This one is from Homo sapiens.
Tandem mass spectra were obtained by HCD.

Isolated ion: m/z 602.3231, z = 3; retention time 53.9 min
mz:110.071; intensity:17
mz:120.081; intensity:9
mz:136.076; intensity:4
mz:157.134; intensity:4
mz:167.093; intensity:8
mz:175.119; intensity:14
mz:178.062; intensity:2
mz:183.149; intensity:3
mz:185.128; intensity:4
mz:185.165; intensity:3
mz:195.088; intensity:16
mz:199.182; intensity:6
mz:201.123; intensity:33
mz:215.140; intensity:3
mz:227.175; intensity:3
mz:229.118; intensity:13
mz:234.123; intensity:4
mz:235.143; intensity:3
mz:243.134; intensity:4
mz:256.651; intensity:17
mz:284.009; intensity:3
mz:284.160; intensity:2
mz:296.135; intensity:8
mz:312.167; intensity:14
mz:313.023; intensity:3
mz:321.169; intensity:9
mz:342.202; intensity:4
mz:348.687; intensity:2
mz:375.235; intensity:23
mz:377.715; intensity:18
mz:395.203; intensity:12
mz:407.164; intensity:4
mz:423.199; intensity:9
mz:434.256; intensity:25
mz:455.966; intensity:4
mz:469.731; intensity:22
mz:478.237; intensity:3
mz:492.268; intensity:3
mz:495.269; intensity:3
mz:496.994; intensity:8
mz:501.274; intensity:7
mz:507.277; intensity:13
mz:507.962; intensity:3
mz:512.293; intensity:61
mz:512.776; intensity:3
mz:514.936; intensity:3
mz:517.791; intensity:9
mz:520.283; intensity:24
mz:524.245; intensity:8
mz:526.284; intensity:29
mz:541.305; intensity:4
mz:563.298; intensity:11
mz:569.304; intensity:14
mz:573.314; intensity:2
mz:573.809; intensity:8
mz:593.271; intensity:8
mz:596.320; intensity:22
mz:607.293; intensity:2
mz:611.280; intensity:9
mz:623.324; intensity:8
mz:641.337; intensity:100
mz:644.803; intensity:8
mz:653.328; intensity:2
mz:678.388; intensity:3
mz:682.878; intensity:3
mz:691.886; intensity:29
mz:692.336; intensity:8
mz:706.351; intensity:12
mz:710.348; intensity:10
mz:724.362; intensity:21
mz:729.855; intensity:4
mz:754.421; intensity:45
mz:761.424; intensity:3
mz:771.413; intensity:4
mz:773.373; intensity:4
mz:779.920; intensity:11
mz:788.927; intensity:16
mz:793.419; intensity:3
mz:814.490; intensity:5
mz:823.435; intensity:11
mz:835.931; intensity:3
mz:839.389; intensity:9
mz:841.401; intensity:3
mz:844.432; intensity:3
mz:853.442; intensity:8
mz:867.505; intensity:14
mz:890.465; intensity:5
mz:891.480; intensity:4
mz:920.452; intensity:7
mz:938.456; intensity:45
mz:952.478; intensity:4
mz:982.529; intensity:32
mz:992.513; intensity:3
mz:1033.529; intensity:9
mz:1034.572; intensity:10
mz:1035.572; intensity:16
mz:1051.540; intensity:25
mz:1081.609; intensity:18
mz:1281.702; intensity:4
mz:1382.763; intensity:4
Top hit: VEGHTSIVDLIEHSIR 99%
Formula: C78H129N23O26
Share of listed intensity explained: 79%
From protein: Suppressor of cytokine signaling 6 (SOCS6, O14544)
Residues: 448-463
Species: Homo sapiens
Neutral mass: 1803.947 Da
Order not fixed by the main ion series: S14-I15
Assigned peaks: 110.071 Imm-H | 167.093 internal GH-CO | 175.119 y1 | 195.088 internal GH | 199.182 internal LI-CO | 201.123 a2 | 215.140 internal IE-CO | 227.175 internal LI | 229.118 b2 | 243.134 internal IE | 256.651 y4 2+ | 296.135 internal GHT | 312.167 y5-H2O 2+ | 321.169 y5 2+ | 342.202 internal DLI | 375.235 y3 | 377.715 y6 2+ | 395.203 a4 | 423.199 b4 | 434.256 y7 2+ | 469.731 b9 2+ | 495.269 y4-NH3 | 507.277 y13 3+ | 512.293 y4 | 524.245 b5 | 526.284 y14 3+ | 541.305 y9 2+ | 569.304 y15 3+ | 573.809 b11-H2O 2+ | 593.271 b6-H2O | 596.320 p-H2O 3+ | 611.280 b6 | 623.324 y5-H2O | 641.337 y5 | 682.878 y12-H2O 2+ | 691.886 y12 2+ | 706.351 b7-H2O | 724.362 b7 | 754.421 y6 | 779.920 y14-H2O 2+ | 788.927 y14 2+ | 823.435 b8 | 844.432 y15-H2O 2+ | 853.442 y15 2+ | 867.505 y7 | 920.452 b9-H2O | 938.456 b9 | 982.529 y8 | 1033.529 b10-H2O | 1051.540 b10 | 1081.609 y9 | 1281.702 y11 | 1382.763 y12